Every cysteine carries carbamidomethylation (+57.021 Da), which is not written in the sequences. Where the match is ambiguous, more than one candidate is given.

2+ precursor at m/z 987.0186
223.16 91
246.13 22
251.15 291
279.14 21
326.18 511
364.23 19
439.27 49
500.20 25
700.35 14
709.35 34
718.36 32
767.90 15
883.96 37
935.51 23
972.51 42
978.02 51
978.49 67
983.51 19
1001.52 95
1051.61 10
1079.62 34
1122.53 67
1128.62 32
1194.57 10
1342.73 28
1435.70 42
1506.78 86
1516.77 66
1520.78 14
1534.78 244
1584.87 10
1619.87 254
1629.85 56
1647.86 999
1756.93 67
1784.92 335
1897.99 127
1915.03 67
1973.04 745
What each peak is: 223.16 is int(IH-28); 251.15 is int(IH); 326.18 is y3; 364.23 is int(IHL); 439.27 is y4; 500.20 is b5-18; 709.35 is b13-18^2; 718.36 is b13^2; 767.90 is b14^2; 883.96 is b16-18^2; 972.51 is y9; 978.02 is parent-18^2; 983.51 is b9-18; 1001.52 is b9; 1128.62 is y10; 1342.73 is y12; 1435.70 is b13; 1506.78 is a14; 1516.77 is b14-18; 1534.78 is b14; 1584.87 is y14; 1619.87 is a15; 1629.85 is b15-18; 1647.86 is b15; 1756.93 is a16; 1784.92 is b16; 1897.99 is b17; 1973.04 is parent
Best candidate: EGTTELTLRPYSSVIHLG
Probability correct: 0.99
Modifications: none
Elemental formula: C87H141N23O29
Calculated monoisotopic mass: 1972.0266 Da
Precursor error: -2.0 ppm
Backbone bonds with an ion: 9 of 17
Source protein: RPA-like protein (NVIE_024700, A0A060HJJ6)
Organism: Nitrososphaera viennensis
Measured neutral mass: 1972.023 Da

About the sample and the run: Source organism: Nitrososphaera viennensis EN76. Sample conditions: strain: EN76; material: cells; treatment: copper limitation (TETA chelator); time: 13 days; extract: TRIzol protein extract. Enzyme: trypsin. These spectra were measured on Q Exactive Plus. Multiply charged fragments may be listed at their singly charged m/z, since the data were charge-deconvoluted.